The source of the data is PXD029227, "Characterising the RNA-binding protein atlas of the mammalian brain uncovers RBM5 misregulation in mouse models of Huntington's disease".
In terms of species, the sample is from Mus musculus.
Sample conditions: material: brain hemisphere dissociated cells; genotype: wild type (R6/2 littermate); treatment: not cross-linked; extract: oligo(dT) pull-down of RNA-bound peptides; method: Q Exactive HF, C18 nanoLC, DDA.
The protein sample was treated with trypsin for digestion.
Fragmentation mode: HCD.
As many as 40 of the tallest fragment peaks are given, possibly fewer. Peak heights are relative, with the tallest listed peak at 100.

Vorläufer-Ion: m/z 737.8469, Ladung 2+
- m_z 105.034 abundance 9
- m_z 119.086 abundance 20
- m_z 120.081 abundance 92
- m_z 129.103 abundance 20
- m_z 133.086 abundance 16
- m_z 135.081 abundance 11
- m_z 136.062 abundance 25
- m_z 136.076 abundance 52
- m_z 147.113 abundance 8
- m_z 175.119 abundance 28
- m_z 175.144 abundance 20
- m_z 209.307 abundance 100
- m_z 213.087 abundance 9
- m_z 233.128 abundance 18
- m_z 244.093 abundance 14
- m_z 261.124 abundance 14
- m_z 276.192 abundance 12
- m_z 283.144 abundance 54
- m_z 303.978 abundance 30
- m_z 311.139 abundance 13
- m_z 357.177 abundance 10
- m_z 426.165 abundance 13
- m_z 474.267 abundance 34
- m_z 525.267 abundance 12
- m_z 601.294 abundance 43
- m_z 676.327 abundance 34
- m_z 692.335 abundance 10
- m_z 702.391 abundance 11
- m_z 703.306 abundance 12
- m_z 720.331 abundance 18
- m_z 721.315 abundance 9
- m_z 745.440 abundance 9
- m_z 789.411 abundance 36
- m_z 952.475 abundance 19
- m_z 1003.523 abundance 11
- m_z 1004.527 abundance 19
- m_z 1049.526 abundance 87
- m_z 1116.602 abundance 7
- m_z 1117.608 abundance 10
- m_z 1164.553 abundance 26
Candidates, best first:
1. FYDPYLSDGIER (prob. 99%)
Molecular formula: C68H95N15O22 | Bonds covered: 7 of 11 | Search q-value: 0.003 | Protein: C-terminal-binding protein 1 (Ctbp1, O88712) | Order not fixed by the main ion series: F1-Y2, S7-D8, G9-E11
What each peak is:
  120.08 F immonium
  136.08 Y immonium
  175.12 y(1)
  213.09 DP internal
  233.13 PY-CO internal
  261.12 PY internal
  283.14 a(2)
  311.14 b(2)
  426.17 b(3)
  474.27 y(4)
  525.27 y(9)++
  676.33 y(6)
  789.41 y(7)
  952.48 y(8)
  1049.53 y(9)
  1164.55 y(10)